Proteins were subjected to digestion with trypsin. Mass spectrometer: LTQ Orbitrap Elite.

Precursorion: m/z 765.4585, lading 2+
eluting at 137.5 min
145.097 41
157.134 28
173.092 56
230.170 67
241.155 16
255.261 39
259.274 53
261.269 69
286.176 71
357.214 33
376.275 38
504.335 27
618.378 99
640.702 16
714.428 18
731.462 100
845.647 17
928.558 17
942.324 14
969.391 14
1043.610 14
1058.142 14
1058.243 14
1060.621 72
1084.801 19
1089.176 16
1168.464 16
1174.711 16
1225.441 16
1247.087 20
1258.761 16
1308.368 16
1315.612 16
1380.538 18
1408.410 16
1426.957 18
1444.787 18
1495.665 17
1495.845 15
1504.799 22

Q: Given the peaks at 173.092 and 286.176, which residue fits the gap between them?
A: The residue mass of leucine or isoleucine (L/I) is 113.084, which matches the gap of 113.084.

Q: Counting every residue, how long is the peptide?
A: Its length is 12 residues.

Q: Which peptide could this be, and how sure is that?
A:
- TAIAIDTIINQK(tmt), probability 0.99

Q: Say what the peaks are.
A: a2 at 145.097 | b2 at 173.092 | cleaved tag at 230.170 | b3 at 286.176 | b4 at 357.214 | y1 at 376.275 | y2 at 504.335 | y3 at 618.378 | y4-NH3 at 714.428 | y4 at 731.462 | y7 at 1060.621

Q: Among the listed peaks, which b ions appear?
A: b2, b3 and b4.

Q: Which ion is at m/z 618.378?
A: The identity of the m/z 618.378 peak is y3: the last 3 residues (NQK), charge 1+.

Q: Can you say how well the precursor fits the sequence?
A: Referenced to the computed m/z of 765.4587, the error is -0.2 ppm.